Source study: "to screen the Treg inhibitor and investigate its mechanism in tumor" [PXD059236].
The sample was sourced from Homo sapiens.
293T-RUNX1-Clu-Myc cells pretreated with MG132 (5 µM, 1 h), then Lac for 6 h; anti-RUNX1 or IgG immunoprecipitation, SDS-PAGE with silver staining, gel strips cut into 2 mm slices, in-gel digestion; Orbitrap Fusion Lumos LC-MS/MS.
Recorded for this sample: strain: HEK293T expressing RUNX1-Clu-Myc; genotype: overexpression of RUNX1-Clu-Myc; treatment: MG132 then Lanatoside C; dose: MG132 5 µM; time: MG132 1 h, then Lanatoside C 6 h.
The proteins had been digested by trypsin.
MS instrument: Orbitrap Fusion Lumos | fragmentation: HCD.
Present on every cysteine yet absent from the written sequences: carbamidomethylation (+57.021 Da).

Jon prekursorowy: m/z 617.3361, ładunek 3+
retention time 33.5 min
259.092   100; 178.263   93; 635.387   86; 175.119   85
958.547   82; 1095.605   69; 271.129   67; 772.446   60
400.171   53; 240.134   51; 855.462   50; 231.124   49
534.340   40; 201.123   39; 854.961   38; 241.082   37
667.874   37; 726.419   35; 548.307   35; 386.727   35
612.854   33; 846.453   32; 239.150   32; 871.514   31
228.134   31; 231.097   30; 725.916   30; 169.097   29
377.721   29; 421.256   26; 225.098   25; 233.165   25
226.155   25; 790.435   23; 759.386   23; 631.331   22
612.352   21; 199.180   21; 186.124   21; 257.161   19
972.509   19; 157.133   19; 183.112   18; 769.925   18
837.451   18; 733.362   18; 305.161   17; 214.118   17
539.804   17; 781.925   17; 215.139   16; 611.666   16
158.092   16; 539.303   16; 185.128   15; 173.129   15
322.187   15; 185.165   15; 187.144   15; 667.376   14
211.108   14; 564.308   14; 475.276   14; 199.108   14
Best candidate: (ac)-VEEVQKHSVHTLVFR
Estimated probability: 0.99
PTMs: acetylation on the N-terminus
Molecular formula: C83H132N24O24
Precursor error: +1.0 ppm
Bonds covered: 13 of 14
Protein match: Pleiotropic regulator 1 (PLRG1, O43660)
Residues: 2-16
Protein's organism: Homo sapiens
Neutral mass: 1848.986 Da
Order taken from the database: V4-Q5
Ion assignments: 158.09: y1-NH3+, 175.12: y1+, 187.14: TL-CO internal, 215.14: TL internal, 225.10: HS internal, 228.13: VQ internal, 231.10: EE-CO internal, 241.08: EE-H2O internal, 257.16: QK internal, 259.09: EE internal, 271.13: b2+, 305.16: y2-NH3+, 322.19: y2+, 377.72: y6-H2O++, 386.73: y6++, 400.17: b3+, 421.26: y3+, 534.34: y4+, 539.30: y9-H2O++, 539.80: y9-H2O++ iso1, 548.31: y9++, 611.67: p-NH3+++, 612.35: y10++, 635.39: y5+, 667.38: y11-H2O++, 667.87: y11-NH3++, 725.92: y12++, 726.42: y12++ iso1, 772.45: y6+, 781.93: y13-NH3++, 790.44: y13++, 846.45: y14-NH3++, 854.96: y14++, 855.46: y14++ iso1, 871.51: y7+, 958.55: y8+, 1095.61: y9+